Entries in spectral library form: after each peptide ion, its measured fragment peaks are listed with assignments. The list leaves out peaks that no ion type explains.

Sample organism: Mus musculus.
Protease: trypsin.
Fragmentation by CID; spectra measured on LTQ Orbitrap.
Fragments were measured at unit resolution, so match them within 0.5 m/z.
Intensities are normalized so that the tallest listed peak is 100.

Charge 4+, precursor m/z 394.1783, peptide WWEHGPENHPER
463.5 : 100.0 "y11^3"
383.3 : 61.5 "y3-H2O"
468.4 : 41.0 "y8^2"
312.8 : 36.4 "y8^3"
440.0 : 25.4 "y7^2"
401.3 : 23.3 "y3"
187.1 : 21.5 "b2^2"
201.1 : 20.2 "y3^2"
384.4 : 19.7 "y3-H2O+i"
Probability correct: 98%

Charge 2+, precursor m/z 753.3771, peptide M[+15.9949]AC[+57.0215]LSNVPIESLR
714.5 : 100.0 "y6"
792.5 : 46.9 "b7"
1014.6 : 28.9 "y9"
715.5 : 28.1 "y6+i"
775.4 : 20.7 "b7-NH3"
927.7 : 14.2 "y8"
1015.7 : 12.3 "y9+i"
813.6 : 10.0 "y7"
793.4 : 9.5 "b7+i"
1127.8 : 9.1 "y10"
644.5 : 7.3 "y11^2"
1287.7 : 7.2 "y11"
379.2 : 7.0 "b3"
928.6 : 6.7 "y8+i"
504.4 : 5.4 "y4"
774.5 : 5.2 "b7-H2O"
776.5 : 5.1 "b7-NH3+i"
579.3 : 4.6 "b5"
492.3 : 4.4 "b4"
375.3 : 4.2 "y3"
693.4 : 3.9 "b6"
1131.6 : 3.9 "b10"
1128.8 : 2.7 "y10+i"
1288.7 : 2.6 "y11+i"
Probability correct: 99%